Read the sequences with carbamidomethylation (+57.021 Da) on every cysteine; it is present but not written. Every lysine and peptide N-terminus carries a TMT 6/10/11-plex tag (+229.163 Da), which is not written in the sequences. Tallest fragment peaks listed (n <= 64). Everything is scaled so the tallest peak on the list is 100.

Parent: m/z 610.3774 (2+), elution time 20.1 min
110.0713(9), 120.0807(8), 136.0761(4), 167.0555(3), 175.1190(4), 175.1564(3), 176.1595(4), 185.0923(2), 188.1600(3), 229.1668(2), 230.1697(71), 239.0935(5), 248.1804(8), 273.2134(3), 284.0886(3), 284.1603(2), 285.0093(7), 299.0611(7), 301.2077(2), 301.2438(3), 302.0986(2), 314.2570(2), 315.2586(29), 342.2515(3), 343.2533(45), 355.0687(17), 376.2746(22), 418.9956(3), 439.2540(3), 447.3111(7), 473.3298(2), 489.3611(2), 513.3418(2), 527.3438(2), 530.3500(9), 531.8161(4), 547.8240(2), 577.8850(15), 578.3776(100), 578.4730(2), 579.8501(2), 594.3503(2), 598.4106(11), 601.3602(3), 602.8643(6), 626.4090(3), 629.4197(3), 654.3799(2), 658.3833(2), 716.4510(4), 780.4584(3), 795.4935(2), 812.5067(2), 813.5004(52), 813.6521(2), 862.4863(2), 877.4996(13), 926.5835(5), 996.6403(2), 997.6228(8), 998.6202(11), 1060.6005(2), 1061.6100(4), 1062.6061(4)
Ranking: {"LPSVM[+15.9949]AK": "99%"}
Formula: C49[13C]8H100N10[15N]2O14S; Matched intensity: 66%; Bonds covered: 6 of 6; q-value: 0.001; From protein: Condensin complex subunit 2 (NCAPH, A0A8V0ZAJ5); Organism: Gallus gallus; Observed mass: 1218.740 Da; Order not shown by the fragments: none
Peak assignments:
110.0713(9) <unassigned>, 120.0807(8) <unassigned>, 136.0761(4) <unassigned>, 167.0555(3) <unassigned>, 175.1190(4) <unassigned>, 175.1564(3) <unassigned>, 176.1595(4) <unassigned>, 185.0923(2) <unassigned>, 188.1600(3) <unassigned>, 229.1668(2) <unassigned>, 230.1697(71) <tag ion>, 239.0935(5) <unassigned>, 248.1804(8) <unassigned>, 273.2134(3) <unassigned>, 284.0886(3) <unassigned>, 284.1603(2) <int. PSV>, 285.0093(7) <unassigned>, 299.0611(7) <unassigned>, 301.2077(2) <unassigned>, 301.2438(3) <unassigned>, 302.0986(2) <unassigned>, 314.2570(2) <unassigned>, 315.2586(29) <a1>, 342.2515(3) <unassigned>, 343.2533(45) <b1>, 355.0687(17) <unassigned>, 376.2746(22) <y1>, 418.9956(3) <unassigned>, 439.2540(3) <y6^2+>, 447.3111(7) <y2>, 473.3298(2) <unassigned>, 489.3611(2) <unassigned>, 513.3418(2) <unassigned>, 527.3438(2) <b3>, 530.3500(9) <y3-CH4SO>, 531.8161(4) <unassigned>, 547.8240(2) <unassigned>, 577.8850(15) <unassigned>, 578.3776(100) <precursor-CH4SO^2+>, 578.4730(2) <unassigned>, 579.8501(2) <unassigned>, 594.3503(2) <y3>, 598.4106(11) <a4>, 601.3602(3) <unassigned>, 602.8643(6) <unassigned>, 626.4090(3) <b4>, 629.4197(3) <y4-CH4SO>, 654.3799(2) <unassigned>, 658.3833(2) <unassigned>, 716.4510(4) <y5-CH4SO>, 780.4584(3) <y5>, 795.4935(2) <unassigned>, 812.5067(2) <unassigned>, 813.5004(52) <y6-CH4SO>, 813.6521(2) <unassigned>, 862.4863(2) <unassigned>, 877.4996(13) <y6>, 926.5835(5) <unassigned>, 996.6403(2) <unassigned>, 997.6228(8) <unassigned>, 998.6202(11) <unassigned>, 1060.6005(2) <unassigned>, 1061.6100(4) <unassigned>, 1062.6061(4) <unassigned>

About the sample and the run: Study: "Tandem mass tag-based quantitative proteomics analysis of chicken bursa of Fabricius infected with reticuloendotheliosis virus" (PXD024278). Species: Gallus gallus. Protease: trypsin. Tandem mass spectra were obtained on Q Exactive Plus by means of HCD fragmentation.